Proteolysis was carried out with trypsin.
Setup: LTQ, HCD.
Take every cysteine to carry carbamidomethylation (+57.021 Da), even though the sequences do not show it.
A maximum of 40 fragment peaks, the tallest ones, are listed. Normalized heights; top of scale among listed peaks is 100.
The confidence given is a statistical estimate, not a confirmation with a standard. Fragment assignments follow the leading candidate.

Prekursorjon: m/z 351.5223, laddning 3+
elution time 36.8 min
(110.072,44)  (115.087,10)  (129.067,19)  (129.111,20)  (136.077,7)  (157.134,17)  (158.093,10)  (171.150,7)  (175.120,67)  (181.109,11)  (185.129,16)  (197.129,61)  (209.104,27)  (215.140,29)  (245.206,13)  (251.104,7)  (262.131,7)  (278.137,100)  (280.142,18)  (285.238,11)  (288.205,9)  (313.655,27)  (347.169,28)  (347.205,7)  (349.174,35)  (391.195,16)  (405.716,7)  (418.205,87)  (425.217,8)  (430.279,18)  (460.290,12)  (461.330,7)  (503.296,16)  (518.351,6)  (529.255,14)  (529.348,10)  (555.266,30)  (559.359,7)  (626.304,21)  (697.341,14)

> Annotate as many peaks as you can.
175.120 (y1+ +R), 347.169 (y3+ +GD), 418.205 (y4+ +A), 555.266 (y5+ +H), 278.137 (y5++), 626.304 (y6+ +A), 313.655 (y6++), 697.341 (y7+ +A), 349.174 (y7++), 405.716 (y8++ +L), 158.093 (y1-NH3+), 215.140 (a2+), 129.067 (int AG), 157.134 (int LA-CO), 181.109 (int AH-CO), 185.129 (int LA), 209.104 (int AH), 280.142 (int AAH), 110.072 (imm H)

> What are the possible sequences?
#1 EILAAHAGDR	firm, 99%

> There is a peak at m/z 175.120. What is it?
It is y1+ at m/z 175.120: the last residue (R), charge 1+.